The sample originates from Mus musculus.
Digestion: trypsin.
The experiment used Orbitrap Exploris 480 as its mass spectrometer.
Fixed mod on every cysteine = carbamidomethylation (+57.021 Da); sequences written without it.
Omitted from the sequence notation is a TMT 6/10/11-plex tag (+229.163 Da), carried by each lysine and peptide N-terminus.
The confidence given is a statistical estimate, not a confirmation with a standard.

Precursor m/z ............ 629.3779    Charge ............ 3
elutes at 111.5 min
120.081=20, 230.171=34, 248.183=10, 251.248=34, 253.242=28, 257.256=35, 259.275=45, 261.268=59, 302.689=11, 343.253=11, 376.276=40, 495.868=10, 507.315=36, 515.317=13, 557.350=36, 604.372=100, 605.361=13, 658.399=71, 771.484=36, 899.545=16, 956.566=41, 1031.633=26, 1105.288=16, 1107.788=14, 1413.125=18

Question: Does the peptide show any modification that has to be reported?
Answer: None to report.

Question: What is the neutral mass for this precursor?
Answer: The value is 1885.112 Da, the product of (m/z − 1.00728) and 3.

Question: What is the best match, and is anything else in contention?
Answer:
1. IVDTIQGLNVPMK [confident]

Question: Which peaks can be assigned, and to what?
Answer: y1 at 376.28, y2 at 507.32, y3 at 604.37, y3²⁺ at 302.69, b1 at 343.25, b3 at 557.35, b4 at 658.40, b5 at 771.48, b6 at 899.55, b7 at 956.57, intact tag at 230.17

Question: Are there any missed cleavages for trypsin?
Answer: No.

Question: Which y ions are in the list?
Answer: y1, y2 and y3.

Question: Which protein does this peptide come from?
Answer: Nuclear pore complex protein Nup214 (Nup214, Q80U93), residues 80 to 92.